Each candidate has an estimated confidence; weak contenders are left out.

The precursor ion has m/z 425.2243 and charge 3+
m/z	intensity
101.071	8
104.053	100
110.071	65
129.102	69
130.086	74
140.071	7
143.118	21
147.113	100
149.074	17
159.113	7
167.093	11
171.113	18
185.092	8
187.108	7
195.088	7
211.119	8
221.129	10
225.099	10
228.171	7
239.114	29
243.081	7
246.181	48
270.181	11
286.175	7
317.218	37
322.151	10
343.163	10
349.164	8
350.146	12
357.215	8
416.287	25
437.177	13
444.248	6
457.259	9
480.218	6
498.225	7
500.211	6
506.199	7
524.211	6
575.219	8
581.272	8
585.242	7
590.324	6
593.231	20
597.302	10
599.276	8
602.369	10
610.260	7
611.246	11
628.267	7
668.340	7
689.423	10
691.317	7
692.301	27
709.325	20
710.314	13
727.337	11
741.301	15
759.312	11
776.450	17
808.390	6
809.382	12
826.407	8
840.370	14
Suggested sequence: MQTHSSSVVAVK
Confidence in the match: 99%
Other possibilities: none
Modifications: none
Monoisotopic mass: 1272.6496 Da
Explained intensity: 68%
Cleavages seen: 8 of 11
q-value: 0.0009
Observed mass: 1272.651 Da
Annotation:
- y1, 147.113
- imm M, 104.053
- y1-NH3, 130.086
- y1-H2O, 129.102
- imm H, 110.071
- y2, 246.181
- y3, 317.218
- TH internal, 239.114
- y4, 416.287
- VA-CO internal, 143.118
- VA internal, 171.113
- y8, 776.450
- b7-H2O, 741.301
- b8-H2O, 840.370
- VVA internal, 270.181
- b7, 759.312
- y7, 689.423
- HS internal, 225.099
- y9^2, 457.259
- SVVA internal, 357.215
- imm Q, 101.071
- TH-CO internal, 211.119
- SV internal, 187.108
- SVV internal, 286.175
- y3^2, 159.113
- b2-NH3, 243.081
- y2-H2O, 228.171
- b5, 585.242

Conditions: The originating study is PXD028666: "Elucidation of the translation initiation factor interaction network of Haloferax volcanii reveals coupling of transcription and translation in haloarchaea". The sample was taken from Haloferax volcanii. Sample details: material: cytoplasmic extract, nickel affinity eluate; extract: His6-tag co-affinity isolation, tryptic digest. The enzyme used for digestion was trypsin. MS2 spectra: HCD, acquired on LTQ Orbitrap Velos.